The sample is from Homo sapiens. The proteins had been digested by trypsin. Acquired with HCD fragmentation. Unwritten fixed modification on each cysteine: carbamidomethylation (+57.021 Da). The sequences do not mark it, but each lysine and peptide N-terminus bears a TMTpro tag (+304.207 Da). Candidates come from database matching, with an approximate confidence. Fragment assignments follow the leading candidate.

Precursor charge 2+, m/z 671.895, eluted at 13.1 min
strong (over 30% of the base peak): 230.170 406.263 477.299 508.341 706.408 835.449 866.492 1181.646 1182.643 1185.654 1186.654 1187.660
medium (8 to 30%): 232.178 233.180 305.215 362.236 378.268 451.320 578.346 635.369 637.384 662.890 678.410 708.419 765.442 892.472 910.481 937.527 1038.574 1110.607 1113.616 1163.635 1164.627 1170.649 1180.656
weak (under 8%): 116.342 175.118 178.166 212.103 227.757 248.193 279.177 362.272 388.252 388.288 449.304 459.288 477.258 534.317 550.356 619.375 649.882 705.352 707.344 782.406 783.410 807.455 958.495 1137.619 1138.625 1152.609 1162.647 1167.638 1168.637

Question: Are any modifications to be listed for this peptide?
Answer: The answer is no.

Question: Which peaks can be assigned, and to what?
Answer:
451.320,y1 +K
508.341,y2 +G
637.384,y3 +E
708.419,y4 +A
765.442,y5 +G
866.492,y6 +T
937.527,y7 +A
406.263,b1 +T
477.299,b2 +A
578.346,b3 +T
635.369,b4 +G
706.408,b5 +A
835.449,b6 +E
892.472,b7 +G
619.375,y3-H2O
459.288,b2-H2O
378.268,a1
449.304,a2
550.356,a3
678.410,a5
807.455,a6
662.890,p-H2O^2
305.215,intact tag

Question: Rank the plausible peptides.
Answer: TATGAEGK, very strong, 99%

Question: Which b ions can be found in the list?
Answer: b1, b2, b3, b4, b5, b6 and b7.

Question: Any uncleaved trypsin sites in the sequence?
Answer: None were missed.

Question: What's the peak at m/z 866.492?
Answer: The peak at m/z 866.492 is y6: the last 6 residues (TGAEGK), charge 1+.

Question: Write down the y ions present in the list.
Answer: y1, y2, y3, y4, y5, y6 and y7.